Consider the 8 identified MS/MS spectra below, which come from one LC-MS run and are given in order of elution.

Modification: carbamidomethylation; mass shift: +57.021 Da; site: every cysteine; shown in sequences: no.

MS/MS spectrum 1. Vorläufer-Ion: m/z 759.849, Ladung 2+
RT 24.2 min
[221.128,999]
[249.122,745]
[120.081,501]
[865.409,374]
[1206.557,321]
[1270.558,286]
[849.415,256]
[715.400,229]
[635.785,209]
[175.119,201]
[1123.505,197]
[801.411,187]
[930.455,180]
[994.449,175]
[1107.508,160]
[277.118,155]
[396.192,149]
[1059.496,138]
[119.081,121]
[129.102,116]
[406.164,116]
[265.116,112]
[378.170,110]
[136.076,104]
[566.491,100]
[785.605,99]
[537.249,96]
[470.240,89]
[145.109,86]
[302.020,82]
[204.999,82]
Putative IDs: {"TFFEEGTEM[Oxidation]QKR": "fairly confident, 90%"}
Molecular formula: C65H99N17O23S | Share of listed intensity explained: 64% | Protein: Putative iron-sulfur cluster-binding protein (HMP0721_2473, E6MKD7) | Location: 570-581 | Order taken from the database: T1-F2, G6-K11
Assigned peaks: y1 175.119, y7 865.409, y8 994.449, y9 1123.505, y10 1270.558, y10++ 635.785, b2 249.122, b3 396.192, y8-CH4SO 930.455, y9-CH4SO 1059.496, a2 221.128, FE internal 277.118, imm(F) 120.081

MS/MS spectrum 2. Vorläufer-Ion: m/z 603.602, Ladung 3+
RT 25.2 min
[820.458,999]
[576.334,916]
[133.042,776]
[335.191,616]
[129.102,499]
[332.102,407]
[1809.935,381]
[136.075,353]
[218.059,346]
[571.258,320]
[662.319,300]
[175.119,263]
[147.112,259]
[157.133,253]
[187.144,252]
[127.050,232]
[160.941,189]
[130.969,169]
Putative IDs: {"CGNCIHSCPFGAISTK": "fairly confident, 90%"}
Molecular formula: C74H117N23O24S3 | Share of listed intensity explained: 64% | Protein: 4Fe-4S binding domain protein (HMP0721_1831, E6MIJ6) | Location: 179-194 | Order taken from the database: C1-G2, C4-C8, P9-F10, G11-I13, S14-T15
Assigned peaks: y1 147.112, y3 335.191, y6 576.334, y8 820.458, b2 218.059, b3 332.102, y1-H2O 129.102, a1 133.042

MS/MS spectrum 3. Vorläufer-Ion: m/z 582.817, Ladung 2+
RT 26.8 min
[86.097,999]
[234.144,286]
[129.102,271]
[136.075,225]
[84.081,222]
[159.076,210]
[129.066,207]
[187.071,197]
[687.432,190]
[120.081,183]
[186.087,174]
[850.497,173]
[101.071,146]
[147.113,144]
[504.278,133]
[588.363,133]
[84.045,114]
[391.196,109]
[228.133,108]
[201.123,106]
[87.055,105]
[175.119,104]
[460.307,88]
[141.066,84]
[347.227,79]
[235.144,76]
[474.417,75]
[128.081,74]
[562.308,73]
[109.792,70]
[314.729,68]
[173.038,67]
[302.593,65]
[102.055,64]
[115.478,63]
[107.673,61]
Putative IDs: {"AGGEYVQIISK": "confident, 99%"}
Molecular formula: C52H85N13O17 | Share of listed intensity explained: 79% | Protein: Pyruvate kinase (pyk, E6MFV3) | Location: 214-224 | Order taken from the database: A1-G2
Assigned peaks: y1 147.113, y2 234.144, y3 347.227, y4 460.307, y5 588.363, y6 687.432, y7 850.497, b2 129.066, b3 186.087, y1-H2O 129.102, a2 101.071, GE-CO internal 159.076, GE internal 187.071, IS internal 201.123, VQ internal 228.133, YVQ internal 391.196, YVQI internal 504.278, imm(E-H2O) 84.045, imm(K-NH3) 84.081, imm(L/I) 86.097, imm(E) 102.055, imm(Y) 136.075

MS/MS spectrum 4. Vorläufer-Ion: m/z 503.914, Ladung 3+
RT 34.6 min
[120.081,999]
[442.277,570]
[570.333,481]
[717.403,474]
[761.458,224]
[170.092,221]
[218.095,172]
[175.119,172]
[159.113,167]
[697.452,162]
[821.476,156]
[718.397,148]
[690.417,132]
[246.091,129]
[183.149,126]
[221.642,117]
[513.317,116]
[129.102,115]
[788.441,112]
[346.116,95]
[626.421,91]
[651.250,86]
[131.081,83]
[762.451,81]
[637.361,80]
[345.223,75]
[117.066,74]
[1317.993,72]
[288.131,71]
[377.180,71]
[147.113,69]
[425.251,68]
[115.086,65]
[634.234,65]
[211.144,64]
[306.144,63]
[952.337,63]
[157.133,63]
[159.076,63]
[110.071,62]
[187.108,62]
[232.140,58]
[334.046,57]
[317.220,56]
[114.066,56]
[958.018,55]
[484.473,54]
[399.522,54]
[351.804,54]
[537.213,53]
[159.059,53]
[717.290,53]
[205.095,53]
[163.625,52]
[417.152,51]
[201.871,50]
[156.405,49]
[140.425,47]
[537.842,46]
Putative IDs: {"ASFACNAAFGAPIGR": "confident, 99%"}
Molecular formula: C66H100N20O19S | Share of listed intensity explained: 57% | Protein: BMC domain protein (HMP0721_2479, E6MKE3) | Location: 161-175 | Order taken from the database: A1-S2
Assigned peaks: y1 175.119, y2 232.140, y3 345.223, y4 442.277, y4++ 221.642, y5 513.317, y6 570.333, y7 717.403, y8 788.441, b2 159.076, b3 306.144, b4 377.180, b5 537.213, b6 651.250, y4-NH3 425.251, b3-H2O 288.131, b6-NH3 634.234, a2 131.081, PI-CO internal 183.149, FG internal 205.095, PI internal 211.144, ACN internal 346.116, ACNA internal 417.152, imm(F) 120.081

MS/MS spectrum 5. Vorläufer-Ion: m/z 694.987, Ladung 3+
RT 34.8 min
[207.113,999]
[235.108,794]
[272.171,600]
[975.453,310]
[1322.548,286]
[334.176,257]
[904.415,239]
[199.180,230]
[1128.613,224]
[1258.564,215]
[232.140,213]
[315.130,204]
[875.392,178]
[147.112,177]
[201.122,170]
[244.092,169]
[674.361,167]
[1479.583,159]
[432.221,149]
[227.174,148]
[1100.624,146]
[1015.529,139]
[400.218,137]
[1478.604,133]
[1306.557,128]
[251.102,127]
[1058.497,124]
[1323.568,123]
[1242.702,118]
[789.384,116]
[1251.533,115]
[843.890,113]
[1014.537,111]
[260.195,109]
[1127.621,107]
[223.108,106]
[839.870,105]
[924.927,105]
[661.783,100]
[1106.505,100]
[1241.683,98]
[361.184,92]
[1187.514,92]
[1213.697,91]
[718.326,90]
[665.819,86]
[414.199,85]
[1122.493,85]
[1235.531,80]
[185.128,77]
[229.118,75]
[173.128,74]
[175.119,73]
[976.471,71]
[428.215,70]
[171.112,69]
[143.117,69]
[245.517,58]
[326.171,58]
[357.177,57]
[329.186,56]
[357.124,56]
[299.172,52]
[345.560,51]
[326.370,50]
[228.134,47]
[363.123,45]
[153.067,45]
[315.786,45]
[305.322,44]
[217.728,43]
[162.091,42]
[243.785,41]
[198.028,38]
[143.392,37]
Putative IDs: {"SFVAGADIAEM[Oxidation]ADDNKAEGR": "confident, 99%"}
Molecular formula: C85H135N25O34S | Share of listed intensity explained: 54% | Protein: short-chain-enoyl-CoA hydratase (crt, E6MHW1) | Location: 58-77 | Order taken from the database: S1-F2, G5-D7, N15-K16
Assigned peaks: y1 175.119, y2 232.140, y3 361.184, y4 432.221, y6 674.361, y7 789.384, y8 904.415, y9 975.453, y10 1122.493, y11 1251.533, y12 1322.548, y12++ 661.783, y13++ 718.326, y16++ 839.870, y17++ 875.392, y18++ 924.927, b2 235.108, b3 334.176, y12-CH4SO 1258.564, a2 207.113, VA-CO internal 143.117, VA internal 171.112, IA internal 185.128, DI-CO internal 201.122, VAG internal 228.134, DI internal 229.118, GAD internal 244.092, VAGA internal 299.172, AGAD internal 315.130, GADI internal 357.177

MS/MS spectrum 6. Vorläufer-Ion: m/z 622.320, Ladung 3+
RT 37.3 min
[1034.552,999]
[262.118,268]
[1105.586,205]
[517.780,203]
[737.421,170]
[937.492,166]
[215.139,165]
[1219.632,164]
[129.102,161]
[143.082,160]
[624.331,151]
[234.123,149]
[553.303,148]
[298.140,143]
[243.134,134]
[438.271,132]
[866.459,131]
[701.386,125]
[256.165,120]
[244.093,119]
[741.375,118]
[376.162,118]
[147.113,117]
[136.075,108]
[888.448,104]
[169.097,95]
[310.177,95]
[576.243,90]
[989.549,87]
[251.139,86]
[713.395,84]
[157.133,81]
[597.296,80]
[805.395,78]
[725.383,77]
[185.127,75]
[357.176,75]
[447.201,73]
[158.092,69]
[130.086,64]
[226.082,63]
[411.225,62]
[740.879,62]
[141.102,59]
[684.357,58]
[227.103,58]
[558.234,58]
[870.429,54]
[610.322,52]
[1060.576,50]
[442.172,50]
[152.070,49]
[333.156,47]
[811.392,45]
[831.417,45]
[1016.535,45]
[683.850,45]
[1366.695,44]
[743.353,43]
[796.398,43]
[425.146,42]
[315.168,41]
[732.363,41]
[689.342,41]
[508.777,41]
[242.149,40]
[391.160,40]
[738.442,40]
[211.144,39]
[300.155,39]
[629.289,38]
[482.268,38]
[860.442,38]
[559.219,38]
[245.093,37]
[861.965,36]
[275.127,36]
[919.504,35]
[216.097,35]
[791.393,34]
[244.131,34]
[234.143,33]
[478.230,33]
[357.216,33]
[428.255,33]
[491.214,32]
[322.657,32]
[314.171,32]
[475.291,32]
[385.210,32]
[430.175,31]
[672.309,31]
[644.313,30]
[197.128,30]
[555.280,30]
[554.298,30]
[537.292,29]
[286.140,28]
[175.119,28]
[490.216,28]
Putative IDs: {"AALENFNAPAELADKYK": "confident, 99%"}
Molecular formula: C84H129N21O27 | Share of listed intensity explained: 73% | Protein: Pyruvate:ferredoxin oxidoreductase (nifJ, E6MEU9) | Location: 937-953 | Order taken from the database: none
Assigned peaks: y1 147.113, y2 310.177, y3 438.271, y4 553.303, y5 624.331, y6 737.421, y7 866.459, y8 937.492, y9 1034.552, y9++ 517.780, y10 1105.586, y11 1219.632, y11++ 610.322, y12 1366.695, y12++ 683.850, y13++ 740.879, y14++ 805.395, b2 143.082, b3 256.165, b4 385.210, y1-H2O 129.102, y1-NH3 130.086, y8-H2O 919.504, y9-H2O 1016.535, y9-H2O++ 508.777, y13-NH3++ 732.363, y14-H2O++ 796.398, y16-H2O++ 888.448, b6-NH3 629.289, a4 357.216, AP-CO internal 141.102, AL-CO internal 157.133, AP internal 169.097, AL internal 185.127, LE-CO internal 215.139, EN-CO internal 216.097, EN-H2O internal 226.082, NF-CO internal 234.123, LE internal 243.134, EN internal 244.093, DK internal 244.131, NF internal 262.118, PAE internal 298.140, LAD internal 300.155, ALE internal 314.171, ADK internal 315.168, FNA internal 333.156, LEN internal 357.176, NFN internal 376.162, ENF internal 391.160, PAEL internal 411.225, NFNA internal 447.201, ADKY internal 478.230, imm(Y) 136.075, y12++ isotope 684.357

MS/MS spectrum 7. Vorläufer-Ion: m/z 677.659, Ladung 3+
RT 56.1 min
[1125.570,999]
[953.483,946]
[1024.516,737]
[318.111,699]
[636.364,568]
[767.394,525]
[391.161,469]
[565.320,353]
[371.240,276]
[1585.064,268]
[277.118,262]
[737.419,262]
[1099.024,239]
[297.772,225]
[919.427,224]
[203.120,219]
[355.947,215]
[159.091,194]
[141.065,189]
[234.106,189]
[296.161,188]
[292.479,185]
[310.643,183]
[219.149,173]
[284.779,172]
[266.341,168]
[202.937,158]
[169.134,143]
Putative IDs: {"ADMVFENVTAWMAGHPVR": "fairly confident, 90%"}
Molecular formula: C90H135N25O25S2 | Share of listed intensity explained: 64% | Protein: 4-phosphoerythronate dehydrogenase (pdxB, E6MDT0) | Location: 296-313 | Order taken from the database: A1-M3, V4-V8, G14-H15, P16-R18
Assigned peaks: y3 371.240, y5 565.320, y6 636.364, y7 767.394, y8 953.483, y9 1024.516, y10 1125.570, b3 318.111, FE internal 277.118, FEN internal 391.161, imm(W) 159.091

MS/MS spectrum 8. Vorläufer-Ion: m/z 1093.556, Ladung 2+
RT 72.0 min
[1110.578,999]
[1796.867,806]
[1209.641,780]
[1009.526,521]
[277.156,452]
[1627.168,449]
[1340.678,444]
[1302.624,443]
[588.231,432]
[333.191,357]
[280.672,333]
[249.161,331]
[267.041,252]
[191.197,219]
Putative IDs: {"LYLPTEEMVTEITGYIGTR": "fairly confident, 90%"}
Molecular formula: C98H156N22O32S | Share of listed intensity explained: 75% | Protein: Polyribonucleotide nucleotidyltransferase (pnp, E6MFH3) | Location: 232-250 | Order taken from the database: L1-Y2, P4-E7, E11-I16, G17-R19
Assigned peaks: y3 333.191, y9 1009.526, y10 1110.578, y11 1209.641, y12 1340.678, y16 1796.867, b2 277.156, a2 249.161, PTEEM internal 588.231

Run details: The study's record names Anaerostipes caccae and Pseudoramibacter alactolyticus. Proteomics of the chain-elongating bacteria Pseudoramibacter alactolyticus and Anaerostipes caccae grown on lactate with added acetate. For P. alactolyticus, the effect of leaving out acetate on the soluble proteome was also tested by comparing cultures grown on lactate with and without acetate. Experimental condition: material: cells; time: mid-exponential phase. Protease for the digest: trypsin. Instrument: Q Exactive (fragmentation by HCD).